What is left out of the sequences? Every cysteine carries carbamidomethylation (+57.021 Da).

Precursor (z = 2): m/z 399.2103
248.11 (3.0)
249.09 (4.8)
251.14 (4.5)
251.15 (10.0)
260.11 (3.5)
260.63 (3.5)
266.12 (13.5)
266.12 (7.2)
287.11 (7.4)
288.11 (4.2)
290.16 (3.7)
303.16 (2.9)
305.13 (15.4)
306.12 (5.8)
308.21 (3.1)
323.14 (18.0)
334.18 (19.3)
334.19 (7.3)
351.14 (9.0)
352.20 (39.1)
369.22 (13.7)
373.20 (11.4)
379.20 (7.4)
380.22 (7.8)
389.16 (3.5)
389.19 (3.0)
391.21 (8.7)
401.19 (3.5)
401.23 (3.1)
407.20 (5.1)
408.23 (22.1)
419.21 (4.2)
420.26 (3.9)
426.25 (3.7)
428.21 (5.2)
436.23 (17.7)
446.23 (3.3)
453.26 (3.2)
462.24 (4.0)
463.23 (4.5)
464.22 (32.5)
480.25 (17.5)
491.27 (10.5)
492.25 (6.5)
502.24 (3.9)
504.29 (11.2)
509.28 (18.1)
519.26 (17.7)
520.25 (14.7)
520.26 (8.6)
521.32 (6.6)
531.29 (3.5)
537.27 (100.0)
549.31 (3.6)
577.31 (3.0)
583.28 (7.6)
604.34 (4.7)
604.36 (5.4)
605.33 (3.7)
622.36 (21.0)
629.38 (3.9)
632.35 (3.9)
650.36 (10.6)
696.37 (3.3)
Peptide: TLHQGIE
Est. probability: 0.99
Mods: none
Molecular formula: C34H56N10O12
Calculated mass: 796.4079 Da
From protein: TonB dependent receptor (CCNA_03615, A0A0H3CDK2)
Residues: 537-543
Species: Caulobacter vibrioides
Neutral mass: 796.406 Da
Specificity: one end was not made by the enzyme
What each peak is:
  446.23 y(4)
  583.28 y(5)
  696.37 y(6)
  352.20 b(3)
  480.25 b(4)
  537.27 b(5)
  650.36 b(6)
  428.21 y(4)-H2O
  334.18 b(3)-H2O
  462.24 b(4)-H2O
  463.23 b(4)-NH3
  519.26 b(5)-H2O
  520.25 b(5)-NH3
  260.63 b(5)-NH3 2+
  632.35 b(6)-H2O
  509.28 a(5)
  622.36 a(6)
  323.14 internal HQG
  379.20 internal LHQ
  436.23 internal LHQG

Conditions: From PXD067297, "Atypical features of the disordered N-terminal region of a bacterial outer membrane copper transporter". The origin of the sample is Caulobacter vibrioides NA1000. Conditions of this sample: strain: NA1000; medium: PYE. Proteolytic enzyme: trypsin. Measured on timsTOF Pro.